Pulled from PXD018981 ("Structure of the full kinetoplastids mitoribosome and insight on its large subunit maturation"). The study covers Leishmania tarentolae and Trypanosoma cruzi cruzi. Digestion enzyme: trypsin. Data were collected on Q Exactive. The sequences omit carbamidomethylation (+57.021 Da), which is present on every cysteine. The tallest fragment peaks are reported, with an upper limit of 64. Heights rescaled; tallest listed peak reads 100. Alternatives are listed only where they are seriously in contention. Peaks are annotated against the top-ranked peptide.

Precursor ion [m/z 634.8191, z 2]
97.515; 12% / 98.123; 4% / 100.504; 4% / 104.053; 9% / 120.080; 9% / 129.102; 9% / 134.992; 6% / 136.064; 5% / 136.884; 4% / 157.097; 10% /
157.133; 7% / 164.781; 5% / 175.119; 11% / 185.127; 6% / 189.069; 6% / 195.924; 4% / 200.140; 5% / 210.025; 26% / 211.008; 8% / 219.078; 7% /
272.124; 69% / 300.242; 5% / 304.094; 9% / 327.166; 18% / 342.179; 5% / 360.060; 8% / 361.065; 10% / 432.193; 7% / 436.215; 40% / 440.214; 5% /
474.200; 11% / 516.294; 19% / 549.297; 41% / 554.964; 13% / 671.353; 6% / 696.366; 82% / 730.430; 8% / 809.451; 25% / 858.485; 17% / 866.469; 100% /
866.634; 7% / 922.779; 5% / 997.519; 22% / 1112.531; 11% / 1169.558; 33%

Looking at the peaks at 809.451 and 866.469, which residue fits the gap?
Here the gap is 57.018, a match for glycine (G) with its residue mass of 57.021.

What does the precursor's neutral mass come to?
In daltons, 1267.624, from (m/z − 1.00728) × 2.

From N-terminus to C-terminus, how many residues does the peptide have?
Residue count: 12.

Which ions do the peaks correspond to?
immonium M 104.053; immonium F 120.080; a2 129.102; b2 157.097; y1 175.119; int MG 189.069; b3 272.124; int GDM 304.094; y4 436.215; y5 549.297; y6 696.366; y7 809.451; y8 866.469; y9 997.519; y10 1112.531; y11 1169.558

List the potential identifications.
VGDMGLFISSSR
Probability: 99%

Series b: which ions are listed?
b2 and b3.

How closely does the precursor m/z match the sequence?
From the calculated m/z, 634.8188, an error of +0.5 ppm follows.